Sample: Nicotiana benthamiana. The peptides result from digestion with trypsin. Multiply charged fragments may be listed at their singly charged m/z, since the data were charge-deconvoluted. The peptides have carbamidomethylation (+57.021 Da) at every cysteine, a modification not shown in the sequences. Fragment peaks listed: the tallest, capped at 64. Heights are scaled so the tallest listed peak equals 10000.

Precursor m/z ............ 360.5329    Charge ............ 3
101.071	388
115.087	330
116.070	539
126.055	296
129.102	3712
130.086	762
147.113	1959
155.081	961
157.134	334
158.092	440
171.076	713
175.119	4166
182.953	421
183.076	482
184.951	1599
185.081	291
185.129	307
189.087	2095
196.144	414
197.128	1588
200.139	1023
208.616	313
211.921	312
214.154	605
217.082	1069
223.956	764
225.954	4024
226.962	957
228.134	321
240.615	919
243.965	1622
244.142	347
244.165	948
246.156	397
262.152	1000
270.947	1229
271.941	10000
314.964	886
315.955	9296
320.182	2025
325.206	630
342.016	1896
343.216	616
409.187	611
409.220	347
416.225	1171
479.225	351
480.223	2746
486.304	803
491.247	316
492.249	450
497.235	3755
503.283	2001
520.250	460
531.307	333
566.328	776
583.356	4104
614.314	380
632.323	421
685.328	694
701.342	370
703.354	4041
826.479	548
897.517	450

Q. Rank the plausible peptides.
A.
1. (pyro)-QAAKDPNKPK (confidence 99%)

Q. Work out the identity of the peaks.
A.
- 101.071: Imm-Q
- 129.102: y1-H2O+
- 130.086: y1-NH3+
- 147.113: y1+
- 155.081: a2+
- 183.076: b2+
- 244.165: y2+
- 479.225: b5-H2O+
- 486.304: y4+
- 497.235: b5+
- 566.328: y5-NH3+
- 583.356: y5+
- 826.479: y7+
- 897.517: y8+

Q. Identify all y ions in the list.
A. y1, y2, y4, y5, y7 and y8.

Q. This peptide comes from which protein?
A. HMG1/2-like protein (LOC104240841, A0A1U7Y5H2, Nicotiana sylvestris), residues 28 to 37 (other genes whose proteins hold it: 1).

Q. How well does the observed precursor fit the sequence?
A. Error -0.2 ppm vs. calculated m/z 360.5330.